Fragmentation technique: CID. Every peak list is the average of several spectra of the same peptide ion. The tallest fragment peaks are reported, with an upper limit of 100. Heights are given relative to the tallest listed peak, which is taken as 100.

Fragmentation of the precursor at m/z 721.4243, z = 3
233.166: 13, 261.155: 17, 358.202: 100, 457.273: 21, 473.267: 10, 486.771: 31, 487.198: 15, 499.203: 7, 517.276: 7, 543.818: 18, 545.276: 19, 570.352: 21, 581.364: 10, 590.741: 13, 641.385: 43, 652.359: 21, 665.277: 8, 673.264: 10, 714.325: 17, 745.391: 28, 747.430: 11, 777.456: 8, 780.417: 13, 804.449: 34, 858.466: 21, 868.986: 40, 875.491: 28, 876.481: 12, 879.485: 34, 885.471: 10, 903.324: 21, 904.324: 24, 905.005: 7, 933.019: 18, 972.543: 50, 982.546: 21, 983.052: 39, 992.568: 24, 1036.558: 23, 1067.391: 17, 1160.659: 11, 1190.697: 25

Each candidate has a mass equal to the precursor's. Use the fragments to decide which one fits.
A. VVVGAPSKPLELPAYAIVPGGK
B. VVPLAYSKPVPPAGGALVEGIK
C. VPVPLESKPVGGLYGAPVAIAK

A, namely VVVGAPSKPLELPAYAIVPGGK.

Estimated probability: 99%
Identified fragments: 358.202 = y4, 972.543 = y10, 641.385 = y7, 868.986 = y17²⁺, 983.052 = y20²⁺ isotope, 804.449 = y8, 486.771 = y10²⁺, 875.491 = y9, 1190.697 = b12, 982.546 = y20²⁺, 570.352 = y6, 457.273 = y5, 652.359 = PSKPLE internal, 858.466 = y9-NH3, 933.019 = y19²⁺, 261.155 = y3, 876.481 = y9 isotope